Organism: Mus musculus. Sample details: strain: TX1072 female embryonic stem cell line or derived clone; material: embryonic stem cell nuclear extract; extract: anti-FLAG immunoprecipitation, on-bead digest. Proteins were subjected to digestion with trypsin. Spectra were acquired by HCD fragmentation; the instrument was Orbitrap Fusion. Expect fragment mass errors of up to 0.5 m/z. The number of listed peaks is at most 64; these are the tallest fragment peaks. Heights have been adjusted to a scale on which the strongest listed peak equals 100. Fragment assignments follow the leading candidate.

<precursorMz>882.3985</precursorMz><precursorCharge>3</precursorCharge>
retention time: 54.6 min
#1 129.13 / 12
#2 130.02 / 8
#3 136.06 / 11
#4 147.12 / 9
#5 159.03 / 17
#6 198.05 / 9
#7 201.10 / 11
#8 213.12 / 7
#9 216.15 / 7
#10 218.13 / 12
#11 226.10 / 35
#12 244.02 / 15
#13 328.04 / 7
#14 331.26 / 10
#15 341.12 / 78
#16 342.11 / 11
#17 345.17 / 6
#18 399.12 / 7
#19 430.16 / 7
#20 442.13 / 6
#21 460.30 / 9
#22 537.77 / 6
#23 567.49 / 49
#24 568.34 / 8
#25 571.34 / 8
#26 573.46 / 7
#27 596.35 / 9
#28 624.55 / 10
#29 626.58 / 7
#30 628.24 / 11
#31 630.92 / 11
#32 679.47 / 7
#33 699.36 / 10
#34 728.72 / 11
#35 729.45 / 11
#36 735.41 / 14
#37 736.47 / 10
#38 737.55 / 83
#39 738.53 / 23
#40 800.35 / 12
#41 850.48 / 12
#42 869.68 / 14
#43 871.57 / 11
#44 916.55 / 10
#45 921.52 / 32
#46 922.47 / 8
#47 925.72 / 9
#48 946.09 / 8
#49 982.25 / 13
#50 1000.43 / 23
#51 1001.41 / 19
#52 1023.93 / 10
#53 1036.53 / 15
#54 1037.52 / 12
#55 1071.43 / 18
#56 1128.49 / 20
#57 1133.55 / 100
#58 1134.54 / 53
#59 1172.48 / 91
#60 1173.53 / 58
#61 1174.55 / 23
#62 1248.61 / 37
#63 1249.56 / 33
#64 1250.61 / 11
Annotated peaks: 147.12 = y1, 218.13 = y2, 331.26 = y3, 460.30 = y4, 735.41 = y6, 850.48 = y7, 921.52 = y8, 1036.53 = y9, 1133.55 = y10, 567.49 = y10++, 1248.61 = y11, 737.55 = y13++, 244.02 = b3, 430.16 = b5, 1000.43 = b10, 1071.43 = b11, 1172.48 = b12, 699.36 = b14++, 129.13 = y1-H2O, 201.10 = y2-NH3, 442.13 = y4-H2O, 571.34 = y5-NH3, 226.10 = b3-H2O, 216.15 = a3, 345.17 = a4, 922.47 = y8 13C, 1037.52 = y9 13C, 1134.54 = y10 13C, 1173.53 = b12 13C, 1249.56 = y11 13C
Best match: GDAEGPARMDATPQDPDADFQELAK
Assignment confidence: 99%
Runners-up: none in contention
Mods: none; Elemental formula: C110H169N31O43S; Explained intensity: 64%; Backbone bonds with an ion: 15 of 24; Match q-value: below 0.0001; Order not shown by the fragments: G1-A3, E4-G5, P6-D10, P13-Q14, F20-Q21